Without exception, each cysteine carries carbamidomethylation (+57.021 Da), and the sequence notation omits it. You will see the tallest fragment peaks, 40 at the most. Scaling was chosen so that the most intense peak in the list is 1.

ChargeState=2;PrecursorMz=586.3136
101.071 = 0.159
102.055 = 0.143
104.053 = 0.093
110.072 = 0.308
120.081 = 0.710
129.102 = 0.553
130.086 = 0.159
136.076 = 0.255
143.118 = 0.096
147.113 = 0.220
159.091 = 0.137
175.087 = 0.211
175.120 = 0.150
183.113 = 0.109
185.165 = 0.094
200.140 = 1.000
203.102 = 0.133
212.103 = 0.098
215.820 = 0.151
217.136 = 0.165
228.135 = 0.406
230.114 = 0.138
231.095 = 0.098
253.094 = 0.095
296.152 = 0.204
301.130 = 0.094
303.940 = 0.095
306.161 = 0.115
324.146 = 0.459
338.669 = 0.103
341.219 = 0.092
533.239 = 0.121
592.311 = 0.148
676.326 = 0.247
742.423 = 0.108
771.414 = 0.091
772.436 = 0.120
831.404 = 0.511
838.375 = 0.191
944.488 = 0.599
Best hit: NIIGLQMGTN[-17.0265]K
How sure: 35%
Alternatives: another sequence or form (65%)
Assignments: immonium Q 101.071, immonium M 104.053, y1-H2O 129.102, y1-NH3 130.086, y1 147.113, a2 200.140, b2 228.135, b3 341.219, y5 533.239, y8 831.404, y9 944.488

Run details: Sample origin: Mus musculus. Conditions of this sample: genotype: wild type; health: healthy. Protease used: trypsin. Spectra were recorded on Q Exactive HF-X using HCD fragmentation.